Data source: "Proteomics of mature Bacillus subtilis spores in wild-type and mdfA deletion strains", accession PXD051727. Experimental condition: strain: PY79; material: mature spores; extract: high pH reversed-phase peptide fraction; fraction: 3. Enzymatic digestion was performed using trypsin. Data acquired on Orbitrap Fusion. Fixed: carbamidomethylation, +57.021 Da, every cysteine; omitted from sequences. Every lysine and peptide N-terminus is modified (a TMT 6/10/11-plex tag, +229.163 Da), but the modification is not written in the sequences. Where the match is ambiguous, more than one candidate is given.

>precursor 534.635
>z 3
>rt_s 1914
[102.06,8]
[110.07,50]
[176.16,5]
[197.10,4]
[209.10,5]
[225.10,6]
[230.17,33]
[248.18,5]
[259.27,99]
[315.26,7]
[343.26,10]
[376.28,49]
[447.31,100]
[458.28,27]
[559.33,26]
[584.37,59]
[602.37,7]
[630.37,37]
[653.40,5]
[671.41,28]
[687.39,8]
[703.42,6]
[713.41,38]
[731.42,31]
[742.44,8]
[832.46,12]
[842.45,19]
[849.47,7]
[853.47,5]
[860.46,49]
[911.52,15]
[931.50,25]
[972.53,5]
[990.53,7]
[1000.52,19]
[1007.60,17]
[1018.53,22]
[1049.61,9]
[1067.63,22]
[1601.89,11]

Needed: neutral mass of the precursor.
From (m/z − 1.00728) × 3 we get 1600.883 Da.

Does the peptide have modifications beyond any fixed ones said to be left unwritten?
No, nothing to report.

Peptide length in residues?
The peptide is 9 residues long.

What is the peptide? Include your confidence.
* HVYLEEEPK: 99%

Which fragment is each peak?
- immonium H, 110.07
- y1+, 376.28
- y5+, 860.46
- y4-H2O+, 713.41
- whole tag, 230.17
- y4+, 731.42
- y5-H2O+, 842.45
- precursor+, 1601.89
- b4+, 742.44
- immonium E, 102.06
- y3+, 602.37
- b5-H2O+, 853.47

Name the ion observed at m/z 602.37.
The identity of the m/z 602.37 peak is y3+: the last 3 residues (EPK), charge 1+.